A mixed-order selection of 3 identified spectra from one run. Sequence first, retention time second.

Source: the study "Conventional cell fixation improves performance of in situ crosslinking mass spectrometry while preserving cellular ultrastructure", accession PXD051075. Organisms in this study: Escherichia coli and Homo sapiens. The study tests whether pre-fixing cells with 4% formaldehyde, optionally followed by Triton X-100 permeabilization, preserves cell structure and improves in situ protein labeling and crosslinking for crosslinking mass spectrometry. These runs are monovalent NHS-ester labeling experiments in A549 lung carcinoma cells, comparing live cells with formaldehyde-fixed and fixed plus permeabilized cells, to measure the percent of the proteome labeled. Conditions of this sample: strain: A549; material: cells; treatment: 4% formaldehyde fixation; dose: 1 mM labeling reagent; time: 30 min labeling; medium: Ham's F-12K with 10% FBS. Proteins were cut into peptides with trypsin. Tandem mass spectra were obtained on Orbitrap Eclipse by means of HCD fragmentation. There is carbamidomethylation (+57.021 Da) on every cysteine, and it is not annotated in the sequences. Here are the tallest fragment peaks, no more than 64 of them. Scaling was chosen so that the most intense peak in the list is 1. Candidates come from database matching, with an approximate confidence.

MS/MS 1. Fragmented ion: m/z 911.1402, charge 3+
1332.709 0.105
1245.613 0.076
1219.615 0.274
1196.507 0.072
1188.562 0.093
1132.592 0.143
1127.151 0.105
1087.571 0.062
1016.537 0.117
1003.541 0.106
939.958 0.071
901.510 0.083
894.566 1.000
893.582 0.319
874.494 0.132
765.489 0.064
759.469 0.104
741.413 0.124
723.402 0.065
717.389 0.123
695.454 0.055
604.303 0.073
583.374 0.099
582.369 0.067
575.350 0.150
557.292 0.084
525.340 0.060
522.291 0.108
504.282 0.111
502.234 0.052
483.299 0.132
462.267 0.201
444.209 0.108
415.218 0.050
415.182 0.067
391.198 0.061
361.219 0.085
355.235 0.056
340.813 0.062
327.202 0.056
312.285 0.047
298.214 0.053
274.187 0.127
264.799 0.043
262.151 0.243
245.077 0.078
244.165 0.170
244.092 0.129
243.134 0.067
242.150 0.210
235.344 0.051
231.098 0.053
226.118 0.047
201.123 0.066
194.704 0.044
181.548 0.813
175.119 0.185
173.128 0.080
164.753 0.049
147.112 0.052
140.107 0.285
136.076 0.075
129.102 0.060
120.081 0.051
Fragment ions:
ion	m/z
y10	1219.615
y2	262.151
y4	462.267
y1	175.119
y5	575.350
y9	1132.592
y7	874.494
b7	741.413
b4	444.209
y8	1003.541
y11	1332.709
y6	759.469
y3	361.219
b5	557.292
a2	173.128
b2	201.123
b7-H2O	723.402
int(AILG)	355.235
int(IIA)	298.214
Best hit: SLQDIIAILGMDELSEEDK[+56.0262]LTVSR (confidence 0.90)
tR = 219.6 min

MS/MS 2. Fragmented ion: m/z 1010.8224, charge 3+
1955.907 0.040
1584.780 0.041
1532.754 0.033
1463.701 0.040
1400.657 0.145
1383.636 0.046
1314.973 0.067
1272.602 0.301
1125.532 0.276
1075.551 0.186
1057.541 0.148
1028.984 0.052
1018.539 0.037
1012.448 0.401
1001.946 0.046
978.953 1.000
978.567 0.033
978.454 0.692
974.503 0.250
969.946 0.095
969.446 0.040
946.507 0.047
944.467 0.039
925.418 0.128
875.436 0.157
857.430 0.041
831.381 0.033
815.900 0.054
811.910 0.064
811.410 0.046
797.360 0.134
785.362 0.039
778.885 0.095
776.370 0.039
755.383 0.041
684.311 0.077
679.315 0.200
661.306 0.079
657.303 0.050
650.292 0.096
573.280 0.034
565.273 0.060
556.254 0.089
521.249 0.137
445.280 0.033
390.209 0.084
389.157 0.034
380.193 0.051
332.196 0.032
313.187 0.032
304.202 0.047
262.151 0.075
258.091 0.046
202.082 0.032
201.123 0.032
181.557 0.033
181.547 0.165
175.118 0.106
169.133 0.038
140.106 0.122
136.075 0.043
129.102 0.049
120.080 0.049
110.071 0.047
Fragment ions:
ion	m/z
y15++ isotope	978.953
y15++	978.454
y8	1012.448
y10	1272.602
y9	1125.532
b9	974.503
b6	679.315
b10	1075.551
b8	875.436
b10-H2O	1057.541
y11	1400.657
y4	521.249
y6	797.360
y7	925.418
y1	175.118
y5	650.292
y15-NH3++	969.946
int(PCNK[+56.0262])	556.254
y3	390.209
b6-H2O	661.306
int(PCNK[+56.0262]Q)	684.311
y2	262.151
b5	565.273
b14++	815.900
y16++	1028.984
b3	380.193
imm. F	120.080
imm. H	110.071
a9	946.507
int(PC)	258.091
y11-NH3	1383.636
b8-H2O	857.430
y12	1584.780
y15-H2O++	969.446
y15	1955.907
b16-H2O++	944.467
b7	776.370
int(PCNK[+56.0262]QF)	831.381
int(VT)	201.123
int(K[+56.0262]Q)	313.187
Best hit: ELHGQNPVVTPCNK[+56.0262]QFLSQFEMQSR (confidence 0.90)
tR = 136.5 min

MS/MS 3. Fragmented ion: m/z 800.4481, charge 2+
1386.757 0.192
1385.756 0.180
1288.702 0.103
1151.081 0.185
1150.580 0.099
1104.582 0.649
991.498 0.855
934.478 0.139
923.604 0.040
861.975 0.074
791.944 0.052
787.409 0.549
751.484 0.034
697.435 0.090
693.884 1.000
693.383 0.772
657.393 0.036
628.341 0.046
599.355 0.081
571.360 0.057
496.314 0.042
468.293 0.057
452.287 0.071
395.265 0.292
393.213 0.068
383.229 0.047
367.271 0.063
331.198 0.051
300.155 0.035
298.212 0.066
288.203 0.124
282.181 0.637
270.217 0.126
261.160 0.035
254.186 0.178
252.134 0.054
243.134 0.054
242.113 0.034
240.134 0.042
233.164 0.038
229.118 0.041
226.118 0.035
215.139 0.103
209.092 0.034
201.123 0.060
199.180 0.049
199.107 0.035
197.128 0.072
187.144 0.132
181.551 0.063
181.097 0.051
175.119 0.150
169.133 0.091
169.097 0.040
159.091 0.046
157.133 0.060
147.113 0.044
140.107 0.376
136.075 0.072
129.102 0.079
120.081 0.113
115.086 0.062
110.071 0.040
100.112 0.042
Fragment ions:
ion	m/z
y11++ isotope	693.884
y8	991.498
y11++	693.383
y9	1104.582
int(PK[+56.0262])	282.181
y6	787.409
int(PK[+56.0262]I)	395.265
y11 isotope	1386.757
y11	1385.756
int(PK[+56.0262]-CO)	254.186
y1	175.119
y7	934.478
a2	187.144
int(K[+56.0262]I-CO)	270.217
y2	288.203
imm. F	120.081
y10	1288.702
b2	215.139
int(PK[+56.0262]IGF)	599.355
b2-H2O	197.128
int(PK[+56.0262]IG)	452.287
int(K[+56.0262]I)	298.212
int(EI)	243.134
int(TP-H2O)	181.097
int(TPK[+56.0262])	383.229
imm. W	159.091
b4	496.314
int(TP)	199.107
Best hit: LTPK[+56.0262]IGFPWSEIR (confidence 0.90)
tR = 156.1 min